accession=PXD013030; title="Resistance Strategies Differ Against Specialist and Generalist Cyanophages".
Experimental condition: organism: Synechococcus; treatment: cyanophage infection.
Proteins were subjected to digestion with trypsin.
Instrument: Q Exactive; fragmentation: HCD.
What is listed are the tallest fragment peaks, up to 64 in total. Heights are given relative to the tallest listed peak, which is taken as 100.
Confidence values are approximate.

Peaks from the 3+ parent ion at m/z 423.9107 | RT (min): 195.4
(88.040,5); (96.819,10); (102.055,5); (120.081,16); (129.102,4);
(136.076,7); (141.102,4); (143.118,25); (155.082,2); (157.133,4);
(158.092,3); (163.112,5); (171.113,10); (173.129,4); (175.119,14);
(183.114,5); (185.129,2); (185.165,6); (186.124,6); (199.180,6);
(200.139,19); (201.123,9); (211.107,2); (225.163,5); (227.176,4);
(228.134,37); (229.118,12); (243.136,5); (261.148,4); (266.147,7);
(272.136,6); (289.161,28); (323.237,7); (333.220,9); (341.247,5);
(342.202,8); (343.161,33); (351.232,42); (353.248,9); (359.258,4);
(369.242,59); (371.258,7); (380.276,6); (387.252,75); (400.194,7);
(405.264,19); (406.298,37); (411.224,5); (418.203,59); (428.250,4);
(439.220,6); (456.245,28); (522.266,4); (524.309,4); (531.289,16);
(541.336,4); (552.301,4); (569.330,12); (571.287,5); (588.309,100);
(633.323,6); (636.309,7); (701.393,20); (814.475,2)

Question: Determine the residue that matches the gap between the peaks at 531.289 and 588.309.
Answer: Between the peaks lies a gap of 57.020, matching glycine (G), for which the residue mass is 57.021.

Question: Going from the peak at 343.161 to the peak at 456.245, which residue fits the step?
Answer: The spacing of 113.084 matches leucine or isoleucine (L/I), whose residue mass is 113.084.

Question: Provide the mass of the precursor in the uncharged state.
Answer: Result 1268.710 Da; calc: (m/z − 1.00728) × 3.

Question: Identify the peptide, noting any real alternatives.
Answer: NLDLLLGLENR
How sure: 99%

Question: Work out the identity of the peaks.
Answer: 175.119 y1, 289.161 y2, 418.203 y3, 531.289 y4, 266.147 y4++, 588.309 y5, 701.393 y6, 814.475 y7, 228.134 b2, 343.161 b3, 456.245 b4, 569.330 b5, 158.092 y1-NH3, 272.136 y2-NH3, 400.194 y3-H2O, 571.287 y5-NH3, 211.107 b2-NH3, 439.220 b4-NH3, 552.301 b5-NH3, 200.139 a2, 428.250 a4, 541.336 a5, 143.118 internal LG-CO, 171.113 internal LG, 199.180 internal LL-CO, 201.123 internal LD-CO, 227.176 internal LL, 229.118 internal LD, 243.136 internal LE, 342.202 internal LDL, 88.040 immonium D, 102.055 immonium E

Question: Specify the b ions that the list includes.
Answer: b2, b3, b4 and b5.

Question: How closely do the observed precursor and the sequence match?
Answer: +1.1 ppm, based on a calculated m/z of 423.9102.